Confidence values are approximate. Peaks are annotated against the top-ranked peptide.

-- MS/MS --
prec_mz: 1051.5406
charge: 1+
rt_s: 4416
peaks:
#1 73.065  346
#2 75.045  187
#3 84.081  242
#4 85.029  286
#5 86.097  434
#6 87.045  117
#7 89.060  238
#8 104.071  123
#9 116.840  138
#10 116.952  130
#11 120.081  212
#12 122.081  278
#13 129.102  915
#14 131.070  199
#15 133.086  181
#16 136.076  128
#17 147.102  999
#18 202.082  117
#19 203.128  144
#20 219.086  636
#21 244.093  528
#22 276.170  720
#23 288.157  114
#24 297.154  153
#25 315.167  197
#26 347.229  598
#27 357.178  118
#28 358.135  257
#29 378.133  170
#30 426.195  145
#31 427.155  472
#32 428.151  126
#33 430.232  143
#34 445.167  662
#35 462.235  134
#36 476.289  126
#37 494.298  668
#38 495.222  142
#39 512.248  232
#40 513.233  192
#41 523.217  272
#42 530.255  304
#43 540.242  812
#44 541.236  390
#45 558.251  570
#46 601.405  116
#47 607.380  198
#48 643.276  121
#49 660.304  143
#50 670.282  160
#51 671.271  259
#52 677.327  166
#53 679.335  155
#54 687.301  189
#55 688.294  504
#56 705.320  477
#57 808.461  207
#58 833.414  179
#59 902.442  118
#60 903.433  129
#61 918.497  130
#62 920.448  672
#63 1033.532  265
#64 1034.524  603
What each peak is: imm(K-NH3) (84.081), imm(L/I) (86.097), imm(F) (120.081), internal NS (202.082), b2 (244.093), internal FK (276.170), internal NSL-H2O (297.154), internal NSL (315.167), y3 (347.229), b3 (358.135), b4-H2O (427.155), b4 (445.167), internal NSLF (462.235), y4-H2O (476.289), y4 (494.298), a5 (530.255), b5-H2O (540.242), b5 (558.251), y5 (607.380), a6 (677.327), b6-NH3 (688.294), b6 (705.320), y7 (808.461), b7 (833.414), b8-H2O (902.442), b8 (920.448), precursor-H2O (1033.532), precursor-NH3 (1034.524)
Ranked matches:
- NENSLFKSL [high]
Calculated mass: 1050.5346 Da
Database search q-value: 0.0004
Protein: Clathrin heavy chain 1 (CLTC, Q00610)
Protein's organism: Homo sapiens
Measured neutral mass: 1050.533 Da
Residues the ladder does not order: N1-E2

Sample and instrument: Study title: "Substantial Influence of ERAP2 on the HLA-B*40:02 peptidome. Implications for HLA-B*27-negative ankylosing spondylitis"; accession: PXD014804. The sample under study is from Homo sapiens. The peptides were measured without protease digestion. Instrument: Q Exactive; fragmentation: HCD.